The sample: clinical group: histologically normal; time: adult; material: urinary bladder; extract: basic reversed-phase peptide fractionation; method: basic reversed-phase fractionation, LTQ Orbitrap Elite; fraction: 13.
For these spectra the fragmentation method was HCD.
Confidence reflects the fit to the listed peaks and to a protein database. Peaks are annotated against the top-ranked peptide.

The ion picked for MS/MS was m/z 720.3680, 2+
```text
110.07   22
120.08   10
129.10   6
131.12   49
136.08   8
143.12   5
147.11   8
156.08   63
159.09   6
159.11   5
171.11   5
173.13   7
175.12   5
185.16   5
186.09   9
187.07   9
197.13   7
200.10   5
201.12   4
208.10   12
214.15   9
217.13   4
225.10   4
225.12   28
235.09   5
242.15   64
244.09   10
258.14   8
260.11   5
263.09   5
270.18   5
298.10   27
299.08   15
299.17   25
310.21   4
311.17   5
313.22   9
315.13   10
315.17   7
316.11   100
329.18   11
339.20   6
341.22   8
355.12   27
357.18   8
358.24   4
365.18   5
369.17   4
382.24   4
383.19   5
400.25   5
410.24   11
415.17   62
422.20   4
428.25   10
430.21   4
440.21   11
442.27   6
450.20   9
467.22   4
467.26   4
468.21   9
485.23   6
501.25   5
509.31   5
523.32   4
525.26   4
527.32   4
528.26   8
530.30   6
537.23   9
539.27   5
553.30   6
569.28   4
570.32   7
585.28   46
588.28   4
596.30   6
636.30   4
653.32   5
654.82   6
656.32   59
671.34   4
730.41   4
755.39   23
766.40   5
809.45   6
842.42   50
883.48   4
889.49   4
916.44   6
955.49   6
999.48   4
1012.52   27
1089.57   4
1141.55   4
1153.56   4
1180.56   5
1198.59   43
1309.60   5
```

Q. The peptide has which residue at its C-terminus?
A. H, that is, histidine.

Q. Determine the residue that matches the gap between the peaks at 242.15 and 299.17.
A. The distance between the peaks is 57.02, which fits the residue mass of glycine (G), 57.02.

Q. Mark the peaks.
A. imm H (110.07) | int(GL-CO) (143.12) | y1 (156.08) | int(GL) (171.11) | int(LS-CO) (173.13) | int(QG) (186.09) | int(GE) (187.07) | int(LS) (201.12) | a2 (214.15) | b2-NH3 (225.12) | b2 (242.15) | int(GEG) (244.09) | int(GLS) (258.14) | int(VC[+57.0215]) (260.11) | int(GIV) (270.18) | y2-H2O (298.10) | b3 (299.17) | int(QGE) (315.13) | int(SVAG) (315.17) | y2 (316.11) | int(VAGI) (341.22) | int(GEGL) (357.18) | y3 (415.17) | int(GIVC[+57.0215]) (430.21) | b5-H2O (467.22) | b5-NH3 (468.21) | b5 (485.23) | y4 (528.26) | y5 (585.28) | y13-H2O^2 (654.82) | y6 (656.32) | y7 (755.39) | b8-H2O (766.40) | y8 (842.42) | y10 (1012.52) | y12 (1198.59)

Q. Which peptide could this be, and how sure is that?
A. LQGEGLSVAGIVC[+57.0215]H
Confidence: 99%
Not ruled out: none found

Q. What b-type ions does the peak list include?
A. b2, b3 and b5.

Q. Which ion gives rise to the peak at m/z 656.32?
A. m/z 656.32: y6, the last 6 residues (AGIVCH), charge 1+.